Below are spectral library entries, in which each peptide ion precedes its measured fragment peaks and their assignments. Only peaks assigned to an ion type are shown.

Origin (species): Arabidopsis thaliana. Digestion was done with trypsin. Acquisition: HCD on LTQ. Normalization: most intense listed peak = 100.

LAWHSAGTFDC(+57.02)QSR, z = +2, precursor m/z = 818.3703
110.071 78 imm(H)
157.133 5 a2
159.091 67 imm(W)
175.119 13 y1
185.128 8 b2
225.098 23 int. HS
296.151 13 int. WH-CO
324.144 36 int. WH
371.205 6 b3
395.181 6 int. AWH
411.176 7 int. WHS
480.270 31 a4
508.266 30 b4
550.237 36 y4
567.304 6 a5
577.289 5 b5-H2O
595.297 19 b5
624.263 31 y11-H2O(2+)
633.268 80 y11(2+)
648.327 9 b6-H2O
665.263 7 y5
717.301 13 y12-H2O(2+)
717.798 19 y12-NH3(2+)
726.306 20 y12(2+)
761.824 9 y13(2+)
809.363 21 prec-H2O(2+)
812.332 11 y6
913.378 8 y7
970.402 40 y8
1041.438 50 y9
1110.461 8 y10-H2O
1128.471 100 y10
1265.527 20 y11
Estimated probability: 99%

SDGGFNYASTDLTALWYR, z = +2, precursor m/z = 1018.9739
120.081 44 imm(F)
136.076 25 imm(Y)
175.119 34 y1
262.117 26 int. GGF
317.108 26 b4
338.182 45 y2
436.183 29 int. NYAS
524.261 66 y3
561.194 38 b6-NH3
637.344 29 y4
708.383 29 y5
809.432 30 y6
922.513 36 y7
1037.541 28 y8
1138.588 35 y9
1225.619 100 y10
1296.658 93 y11
1459.722 34 y12
1573.773 24 y13
Estimated probability: 99%